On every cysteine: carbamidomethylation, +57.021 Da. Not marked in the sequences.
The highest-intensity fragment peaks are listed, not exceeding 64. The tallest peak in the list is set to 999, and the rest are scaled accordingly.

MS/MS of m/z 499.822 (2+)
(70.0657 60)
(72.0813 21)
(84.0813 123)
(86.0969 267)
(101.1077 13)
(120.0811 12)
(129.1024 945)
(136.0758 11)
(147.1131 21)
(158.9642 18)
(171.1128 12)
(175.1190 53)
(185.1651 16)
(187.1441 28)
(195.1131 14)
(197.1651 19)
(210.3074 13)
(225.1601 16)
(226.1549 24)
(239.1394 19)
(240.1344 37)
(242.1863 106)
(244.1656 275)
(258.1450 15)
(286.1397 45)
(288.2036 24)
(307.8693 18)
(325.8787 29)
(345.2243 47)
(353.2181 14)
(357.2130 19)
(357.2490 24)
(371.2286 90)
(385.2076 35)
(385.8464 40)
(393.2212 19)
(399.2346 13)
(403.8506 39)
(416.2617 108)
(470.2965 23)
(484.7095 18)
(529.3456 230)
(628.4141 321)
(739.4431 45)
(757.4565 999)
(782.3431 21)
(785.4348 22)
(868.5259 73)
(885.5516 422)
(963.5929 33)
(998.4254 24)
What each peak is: y1 +R = 175.12, y2 +I = 288.20, y3 +G = 345.22, y4 +A = 416.26, y5 +L = 529.35, y6 +V = 628.41, y7 +E = 757.46, y8 +K = 885.55, b2 +IK = 242.19, b3 +E = 371.23, b4 +V = 470.30, y4-NH3 = 399.23, y7-H2O = 739.44, y8-NH3 = 868.53, b2-NH3 = 225.16, b3-H2O = 353.22, internal-GI = 171.11, internal-KE-H2O = 240.13, internal-KE = 258.15, internal-KEV = 357.21, V immonium = 72.08, K-NH3 immonium = 84.08, L/I immonium = 86.10, K immonium = 101.11
Ranked matches:
- IKEVLAGIR (99%)
Formula: C45H83N13O12
Monoisotopic mass: 997.6284 Da
Share of listed intensity explained: 63%
Backbone bonds with an ion: 8 of 8
Protein: succinate dehydrogenase (sdhA, A0A060HMQ1)
Measured neutral mass: 997.629 Da
Stretches of unproven order: none

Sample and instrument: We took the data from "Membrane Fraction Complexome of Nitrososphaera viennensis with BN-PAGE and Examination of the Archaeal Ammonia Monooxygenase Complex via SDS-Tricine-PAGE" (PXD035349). Sample source (organism): Nitrososphaera viennensis EN76. Recorded for this sample: strain: EN76; material: membrane fraction; medium: freshwater medium with ammonium chloride and pyruvate; setting: continuous bioreactor culture; extract: n-dodecyl-beta-D-maltoside solubilised membrane proteins, gel bands. The protease used was trypsin. Tandem mass spectra were obtained on Q Exactive HF. Note that fragments of known charge are reported as if singly charged.